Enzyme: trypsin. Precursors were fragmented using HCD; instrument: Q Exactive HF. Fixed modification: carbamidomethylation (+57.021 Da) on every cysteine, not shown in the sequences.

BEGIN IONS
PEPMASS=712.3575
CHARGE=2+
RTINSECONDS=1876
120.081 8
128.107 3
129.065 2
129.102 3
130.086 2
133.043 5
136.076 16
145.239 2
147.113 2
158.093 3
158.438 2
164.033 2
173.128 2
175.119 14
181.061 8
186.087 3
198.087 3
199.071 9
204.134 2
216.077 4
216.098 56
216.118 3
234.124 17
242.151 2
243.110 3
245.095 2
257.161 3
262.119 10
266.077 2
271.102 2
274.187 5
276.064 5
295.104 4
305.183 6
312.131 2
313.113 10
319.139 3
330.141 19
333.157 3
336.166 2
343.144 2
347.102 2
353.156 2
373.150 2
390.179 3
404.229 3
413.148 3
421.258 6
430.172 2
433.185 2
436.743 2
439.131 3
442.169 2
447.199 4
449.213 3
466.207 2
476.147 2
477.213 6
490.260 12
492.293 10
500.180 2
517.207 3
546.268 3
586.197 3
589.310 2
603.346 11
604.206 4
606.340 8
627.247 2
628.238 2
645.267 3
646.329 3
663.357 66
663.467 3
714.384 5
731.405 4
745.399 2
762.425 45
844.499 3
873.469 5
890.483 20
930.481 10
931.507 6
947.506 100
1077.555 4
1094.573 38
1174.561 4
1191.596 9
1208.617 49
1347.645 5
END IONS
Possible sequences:
* SQNFGQVGNAFVR (99%)
Mods: none; Calculated mass: 1422.7004 Da; Precursor mass error: +0.0 ppm; Intensity explained: 76%; Bond coverage: 11 of 12; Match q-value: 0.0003; Neutral mass: 1422.700 Da; Order not fixed by the main ion series: S1-Q2
Fragment annotation: 120.081 [immonium F] | 158.093 [y1-NH3] | 175.119 [y1] | 186.087 [int(GQ)] | 198.087 [b2-H2O] | 199.071 [b2-NH3] | 216.098 [b2] | 234.124 [int(NF-CO)] | 243.110 [int(QN)] | 257.161 [y2-NH3] | 262.119 [int(NF)] | 274.187 [y2] | 312.131 [b3-H2O] | 313.113 [b3-NH3] | 319.139 [int(NFG)] | 330.141 [b3] | 333.157 [int(FGQ)] | 390.179 [int(QNF)] | 404.229 [y3-NH3] | 421.258 [y3] | 447.199 [int(QNFG)] | 449.213 [a4] | 477.213 [b4] | 492.293 [y4] | 517.207 [b5-NH3] | 589.310 [y5-NH3] | 606.340 [y5] | 645.267 [b6-NH3] | 646.329 [y6-NH3] | 663.357 [y6] | 745.399 [y7-NH3] | 762.425 [y7] | 890.483 [y8] | 930.481 [y9-NH3] | 947.506 [y9] | 1077.555 [y10-NH3] | 1094.573 [y10] | 1191.596 [y11-NH3] | 1208.617 [y11]